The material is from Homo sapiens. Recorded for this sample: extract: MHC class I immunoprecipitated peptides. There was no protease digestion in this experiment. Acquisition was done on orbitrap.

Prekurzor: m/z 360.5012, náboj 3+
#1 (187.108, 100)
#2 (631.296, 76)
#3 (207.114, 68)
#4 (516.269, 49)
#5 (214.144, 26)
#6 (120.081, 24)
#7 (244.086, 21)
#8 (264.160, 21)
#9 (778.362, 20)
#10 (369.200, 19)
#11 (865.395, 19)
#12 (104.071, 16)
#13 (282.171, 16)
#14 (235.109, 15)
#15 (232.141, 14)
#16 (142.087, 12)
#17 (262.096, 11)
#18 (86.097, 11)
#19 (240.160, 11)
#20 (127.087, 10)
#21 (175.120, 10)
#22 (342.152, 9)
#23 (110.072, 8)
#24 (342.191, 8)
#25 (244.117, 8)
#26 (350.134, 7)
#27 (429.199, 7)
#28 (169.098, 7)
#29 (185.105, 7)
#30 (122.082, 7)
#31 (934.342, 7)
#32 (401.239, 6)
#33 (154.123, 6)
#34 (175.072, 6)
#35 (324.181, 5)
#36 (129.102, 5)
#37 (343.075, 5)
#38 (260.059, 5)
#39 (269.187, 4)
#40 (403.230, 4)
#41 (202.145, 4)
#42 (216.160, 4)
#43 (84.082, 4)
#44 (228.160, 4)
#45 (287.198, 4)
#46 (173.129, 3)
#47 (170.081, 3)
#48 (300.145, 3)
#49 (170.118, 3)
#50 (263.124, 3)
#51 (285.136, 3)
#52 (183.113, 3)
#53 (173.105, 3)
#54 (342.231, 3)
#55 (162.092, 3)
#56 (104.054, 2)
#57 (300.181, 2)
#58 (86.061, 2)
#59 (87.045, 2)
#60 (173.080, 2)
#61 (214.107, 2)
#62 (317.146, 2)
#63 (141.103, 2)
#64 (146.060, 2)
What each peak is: y1 175.120, y2 232.141, y3 369.200, y3 2+ 185.105, y4 516.269, y5 631.296, y6 778.362, y7 865.395, a2 187.108, internal SF-CO 207.114, internal SF 235.109, internal FH 285.136, internal SFD 350.134, immonium H 110.072, immonium F 120.081
Candidate sequences: {"DVSFDFHGR": 0.99}
Theoretical neutral mass: 1078.4832 Da | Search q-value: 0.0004 | Taxon: Homo sapiens | Residues the ladder does not order: D1-V2